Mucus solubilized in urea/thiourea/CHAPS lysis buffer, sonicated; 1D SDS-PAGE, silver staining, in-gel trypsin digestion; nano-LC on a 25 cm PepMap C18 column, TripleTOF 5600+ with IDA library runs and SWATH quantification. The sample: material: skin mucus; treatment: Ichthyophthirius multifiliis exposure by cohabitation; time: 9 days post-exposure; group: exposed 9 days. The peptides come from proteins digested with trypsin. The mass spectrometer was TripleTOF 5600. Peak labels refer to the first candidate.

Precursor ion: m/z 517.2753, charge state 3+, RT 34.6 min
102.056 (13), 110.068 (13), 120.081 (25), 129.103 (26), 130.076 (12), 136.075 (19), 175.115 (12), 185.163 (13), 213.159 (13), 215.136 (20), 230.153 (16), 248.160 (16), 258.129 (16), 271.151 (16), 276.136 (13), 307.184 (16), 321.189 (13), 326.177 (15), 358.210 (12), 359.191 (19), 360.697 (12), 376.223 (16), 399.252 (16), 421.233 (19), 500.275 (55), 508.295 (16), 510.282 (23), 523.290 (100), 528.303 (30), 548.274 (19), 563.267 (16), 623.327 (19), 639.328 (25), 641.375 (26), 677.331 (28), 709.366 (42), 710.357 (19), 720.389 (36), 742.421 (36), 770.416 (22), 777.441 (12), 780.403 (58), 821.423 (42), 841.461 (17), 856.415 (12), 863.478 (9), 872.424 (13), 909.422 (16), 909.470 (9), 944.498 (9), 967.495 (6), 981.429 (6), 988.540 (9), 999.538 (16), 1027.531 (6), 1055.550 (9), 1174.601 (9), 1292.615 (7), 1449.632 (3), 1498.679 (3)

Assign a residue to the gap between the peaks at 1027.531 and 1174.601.
Gap: 147.070 | Match: phenylalanine (F) | Residue mass: 147.068

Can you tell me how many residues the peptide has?
Peptide length = 12 residues.

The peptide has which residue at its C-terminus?
Lysine, K.

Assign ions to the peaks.
248.160 [y2+]; 376.223 [y3+]; 523.290 [y4+]; 709.366 [y5+]; 780.403 [y6+]; 271.151 [b2+]; 399.252 [b3+]; 641.375 [b5+]; 321.189 [b5++]; 770.416 [b6+]; 841.461 [b7+]; 421.233 [b7++]; 1027.531 [b8+]; 1174.601 [b9+]; 129.103 [y1-H2O+]; 230.153 [y2-H2O+]; 358.210 [y3-H2O+]; 359.191 [y3-NH3+]; 510.282 [b4-H2O+]; 742.421 [a6+]; 999.538 [a8+]; 276.136 [FQ internal]; 500.275 [KELE internal]; 102.056 [immonium E]; 120.081 [immonium F]

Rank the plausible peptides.
* NRKELEAWFQTK | 0.99